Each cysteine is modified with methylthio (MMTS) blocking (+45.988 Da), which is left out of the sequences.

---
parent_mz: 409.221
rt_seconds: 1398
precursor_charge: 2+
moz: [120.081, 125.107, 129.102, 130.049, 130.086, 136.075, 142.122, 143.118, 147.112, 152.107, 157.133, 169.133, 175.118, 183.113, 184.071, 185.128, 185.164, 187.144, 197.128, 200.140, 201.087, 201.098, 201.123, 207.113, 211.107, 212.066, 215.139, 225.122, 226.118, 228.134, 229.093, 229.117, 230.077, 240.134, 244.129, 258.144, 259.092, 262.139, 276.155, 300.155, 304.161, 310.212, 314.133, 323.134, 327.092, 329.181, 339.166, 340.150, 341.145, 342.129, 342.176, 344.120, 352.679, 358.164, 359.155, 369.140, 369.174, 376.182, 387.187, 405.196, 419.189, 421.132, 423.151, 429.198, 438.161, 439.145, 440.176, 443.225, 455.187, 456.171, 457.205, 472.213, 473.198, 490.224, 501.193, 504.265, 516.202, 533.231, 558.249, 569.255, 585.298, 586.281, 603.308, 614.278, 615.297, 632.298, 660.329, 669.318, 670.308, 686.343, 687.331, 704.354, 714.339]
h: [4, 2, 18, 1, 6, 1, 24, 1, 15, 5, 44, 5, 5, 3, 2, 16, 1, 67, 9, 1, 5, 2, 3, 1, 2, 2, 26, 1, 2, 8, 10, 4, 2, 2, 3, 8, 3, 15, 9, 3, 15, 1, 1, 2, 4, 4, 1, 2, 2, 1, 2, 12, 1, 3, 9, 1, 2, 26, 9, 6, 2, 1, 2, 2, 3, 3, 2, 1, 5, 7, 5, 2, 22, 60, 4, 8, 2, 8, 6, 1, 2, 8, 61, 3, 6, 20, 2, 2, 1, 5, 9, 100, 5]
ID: ITINNDK, probability 90%
Mods: none
Calculated mass: 816.4341 Da
Explained intensity: 63%
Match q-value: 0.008
From protein: Uncharacterized protein (AXG93_3384s1240, A0A176WEL9)
Protein positions: 579-585
Measured neutral mass: 816.427 Da
Residues whose order the peaks leave open: none
Fragment ions: 129.102 -> y1-H2O; 130.086 -> y1-NH3; 147.112 -> y1; 187.144 -> a2; 197.128 -> b2-H2O; 200.140 -> int. IN-CO; 201.098 -> int. NN-CO; 215.139 -> b2; 228.134 -> int. IN; 229.093 -> int. NN; 230.077 -> int. ND; 244.129 -> y2-H2O; 262.139 -> y2; 310.212 -> b3-H2O; 329.181 -> int. TIN; 342.176 -> int. INN; 344.120 -> int. NND; 352.679 -> y6++; 359.155 -> y3-NH3; 376.182 -> y3; 443.225 -> int. TINN; 457.205 -> int. INND; 472.213 -> y4-H2O; 473.198 -> y4-NH3; 490.224 -> y4; 585.298 -> y5-H2O; 586.281 -> y5-NH3; 603.308 -> y5; 686.343 -> y6-H2O; 687.331 -> y6-NH3; 704.354 -> y6

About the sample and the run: The sample under study is from Marchantia polymorpha. Digestion of the proteins employed trypsin. The instrument in this experiment was Orbitrap Exploris 480; ions were fragmented by HCD.